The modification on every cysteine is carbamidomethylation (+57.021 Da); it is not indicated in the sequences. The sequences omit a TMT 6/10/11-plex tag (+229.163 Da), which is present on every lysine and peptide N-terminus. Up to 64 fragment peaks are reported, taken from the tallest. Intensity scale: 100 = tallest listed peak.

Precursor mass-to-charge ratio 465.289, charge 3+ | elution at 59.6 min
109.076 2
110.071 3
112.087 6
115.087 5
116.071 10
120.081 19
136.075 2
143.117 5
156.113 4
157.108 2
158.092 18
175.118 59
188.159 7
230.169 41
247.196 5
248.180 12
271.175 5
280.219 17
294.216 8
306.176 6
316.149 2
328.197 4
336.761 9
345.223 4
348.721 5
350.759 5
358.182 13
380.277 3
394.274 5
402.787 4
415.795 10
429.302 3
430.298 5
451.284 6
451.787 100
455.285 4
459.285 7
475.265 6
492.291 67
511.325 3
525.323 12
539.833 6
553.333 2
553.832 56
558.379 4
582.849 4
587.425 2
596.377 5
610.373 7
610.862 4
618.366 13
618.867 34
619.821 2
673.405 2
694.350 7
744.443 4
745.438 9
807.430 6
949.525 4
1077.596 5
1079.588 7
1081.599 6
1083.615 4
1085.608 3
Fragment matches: [(451.787, "b4++"), (492.291, "y4"), (175.118, "y1"), (553.832, "b6++"), (230.169, "cleaved tag"), (120.081, "imm F"), (158.092, "y1-NH3"), (525.323, "b5++"), (294.216, "b1++"), (610.373, "b7++"), (694.350, "y6"), (459.285, "p-H2O+++"), (807.430, "y7"), (112.087, "imm R-NH3"), (475.265, "y4-NH3"), (350.759, "b2++"), (394.274, "b3++"), (271.175, "y2-NH3"), (345.223, "y3"), (328.197, "y3-NH3"), (316.149, "internal LSD"), (587.425, "b1"), (157.108, "y1-H2O")]
Likeliest peptide: KLSDFGIR
P(correct): 0.99
Not ruled out: none
Formula: C58[13C]8H110N14[15N]2O16
Bonds covered: 7 of 7
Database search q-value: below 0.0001
Source protein: SUMO-activating enzyme subunit 2 (Uba2, Q9Z1F9)
Residues whose order the peaks leave open: none

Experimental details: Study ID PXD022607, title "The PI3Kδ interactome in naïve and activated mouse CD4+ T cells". The sample comes from Mus musculus. Sample conditions: material: CD4+ T cell blasts; extract: streptavidin affinity purification; mixed: p110δ-AviTag vs control pull-down, unstimulated vs TCR-stimulated. Peptides were produced with trypsin as the protease. Fragmentation: HCD; instrument: Q Exactive Plus.